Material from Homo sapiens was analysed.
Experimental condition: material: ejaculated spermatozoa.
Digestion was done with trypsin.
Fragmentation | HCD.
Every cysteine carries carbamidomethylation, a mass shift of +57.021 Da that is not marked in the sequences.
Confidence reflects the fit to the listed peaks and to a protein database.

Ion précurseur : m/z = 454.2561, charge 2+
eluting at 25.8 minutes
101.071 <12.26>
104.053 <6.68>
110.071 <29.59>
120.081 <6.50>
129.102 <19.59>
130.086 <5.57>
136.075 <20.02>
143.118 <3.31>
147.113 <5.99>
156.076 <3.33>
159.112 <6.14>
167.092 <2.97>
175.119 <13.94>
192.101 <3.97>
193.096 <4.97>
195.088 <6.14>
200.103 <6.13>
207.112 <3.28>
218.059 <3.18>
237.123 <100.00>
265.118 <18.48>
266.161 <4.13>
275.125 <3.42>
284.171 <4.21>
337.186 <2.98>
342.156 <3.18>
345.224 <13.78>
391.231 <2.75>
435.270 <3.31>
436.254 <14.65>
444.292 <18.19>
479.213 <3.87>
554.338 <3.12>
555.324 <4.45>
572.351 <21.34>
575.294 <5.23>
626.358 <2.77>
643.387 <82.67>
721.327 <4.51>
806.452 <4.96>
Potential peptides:
  TYAQVGLR | 90%
PTMs: none
Molecular formula: C40H66N12O12
Calculated monoisotopic mass: 906.4923 Da
Bond coverage: 6 of 7
Source protein: Mitochondrial ornithine transporter 2 (SLC25A2, Q9BXI2)
Protein's organism: Homo sapiens
Precursor neutral mass: 906.498 Da
Residues whose order the peaks leave open: G6-L7
Annotation:
a2	237.123
y6	643.387
y5	572.351
imm Y	136.075
b2	265.118
y4	444.292
y1	175.119
y3	345.224
imm Q	101.071
internal AQ	200.103
y7	806.452
y5-NH3	555.324
y6-NH3	626.358